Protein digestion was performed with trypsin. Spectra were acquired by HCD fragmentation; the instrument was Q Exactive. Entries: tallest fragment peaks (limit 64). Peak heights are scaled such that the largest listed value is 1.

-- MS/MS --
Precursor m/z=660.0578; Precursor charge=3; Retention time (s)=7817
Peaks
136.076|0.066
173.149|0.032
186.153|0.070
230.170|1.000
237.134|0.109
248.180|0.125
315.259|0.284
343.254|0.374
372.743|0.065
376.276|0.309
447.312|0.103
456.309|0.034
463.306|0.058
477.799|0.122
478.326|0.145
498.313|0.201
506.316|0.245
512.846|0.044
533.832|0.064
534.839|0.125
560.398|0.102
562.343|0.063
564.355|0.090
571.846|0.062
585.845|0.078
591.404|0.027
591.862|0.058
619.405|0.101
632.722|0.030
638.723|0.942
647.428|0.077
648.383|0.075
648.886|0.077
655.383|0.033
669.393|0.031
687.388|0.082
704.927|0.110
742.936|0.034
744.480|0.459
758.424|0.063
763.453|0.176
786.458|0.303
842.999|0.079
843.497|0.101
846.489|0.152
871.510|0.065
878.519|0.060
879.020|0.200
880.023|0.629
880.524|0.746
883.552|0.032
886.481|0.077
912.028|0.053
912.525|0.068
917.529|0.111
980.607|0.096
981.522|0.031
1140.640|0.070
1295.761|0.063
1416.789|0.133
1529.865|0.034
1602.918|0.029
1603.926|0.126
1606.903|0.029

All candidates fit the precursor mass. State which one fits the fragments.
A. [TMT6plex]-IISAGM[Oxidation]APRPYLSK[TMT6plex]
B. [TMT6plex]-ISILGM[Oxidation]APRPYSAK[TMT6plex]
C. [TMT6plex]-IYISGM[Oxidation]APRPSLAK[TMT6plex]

Answer: C
Count the b and y ions that match: 5 for A, 4 for B and 12 for C.

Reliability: 99%
Fragment ions: y1 at 376.276, y2 at 447.312, y3 at 560.398, y4 at 647.428, y5 at 744.480, y5(2+) at 372.743, y8(2+) at 534.839, b1 at 343.254, b2 at 506.316, b3 at 619.405, b5 at 763.453, b7 at 981.522, y6-NH3 at 883.552, y7-NH3 at 980.607, y11-CH4SO at 1295.761, b6-CH4SO at 846.489, b7-CH4SO at 917.529, a1 at 315.259, a2 at 478.326, a3 at 591.404, precursor-CH4SO(3+) at 638.723, imm Y at 136.076, cleaved tag at 230.170